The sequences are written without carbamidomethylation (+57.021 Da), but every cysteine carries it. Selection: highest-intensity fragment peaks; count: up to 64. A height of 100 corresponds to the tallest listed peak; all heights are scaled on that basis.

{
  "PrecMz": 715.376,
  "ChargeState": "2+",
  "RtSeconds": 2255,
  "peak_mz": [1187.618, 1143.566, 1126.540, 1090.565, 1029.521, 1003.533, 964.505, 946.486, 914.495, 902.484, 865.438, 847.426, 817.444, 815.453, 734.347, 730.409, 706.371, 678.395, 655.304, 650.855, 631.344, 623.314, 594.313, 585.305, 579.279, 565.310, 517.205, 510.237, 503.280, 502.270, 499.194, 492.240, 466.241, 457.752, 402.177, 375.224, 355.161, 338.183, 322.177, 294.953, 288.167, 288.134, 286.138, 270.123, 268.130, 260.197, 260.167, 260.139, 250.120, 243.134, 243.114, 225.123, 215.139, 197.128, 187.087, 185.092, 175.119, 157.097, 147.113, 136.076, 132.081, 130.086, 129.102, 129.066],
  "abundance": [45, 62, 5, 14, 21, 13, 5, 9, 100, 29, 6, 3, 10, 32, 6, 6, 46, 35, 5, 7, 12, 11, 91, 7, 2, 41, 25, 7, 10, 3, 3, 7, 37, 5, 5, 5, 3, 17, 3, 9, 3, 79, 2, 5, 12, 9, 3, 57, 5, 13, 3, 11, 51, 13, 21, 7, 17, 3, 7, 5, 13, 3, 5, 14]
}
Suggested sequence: ELPSTSHLVQYR
Assignment confidence: 99%
Next best: -
Formula: C63H100N18O20; Calculated mass: 1428.7361 Da; Matched intensity: 51%; Cleavages seen: 11 of 11; Protein match: Protein SFI1 homolog (SFI1, A8K8P3); Protein's organism: Homo sapiens; Observed mass: 1428.737 Da
Fragment ions: y1 = 175.119, y2 = 338.183, y3 = 466.241, y4 = 565.310, y5 = 678.395, y6 = 815.453, y7 = 902.484, y8 = 1003.533, y8^2 = 502.270, y9 = 1090.565, y10 = 1187.618, y10^2 = 594.313, y11^2 = 650.855, b2 = 243.134, b8 = 865.438, b9 = 964.505, y10-H2O^2 = 585.305, b2-H2O = 225.123, b3-H2O = 322.177, b7-H2O = 734.347, b8-H2O = 847.426, a2 = 215.139, precursor-H2O^2 = 706.371, PS-CO internal = 157.097, PS internal = 185.092, PST-H2O internal = 268.130, PST internal = 286.138, PSTSHL internal = 623.314, immonium Y = 136.076

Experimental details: Species sampled: Homo sapiens. The proteins had been digested by trypsin. Fragmented using HCD.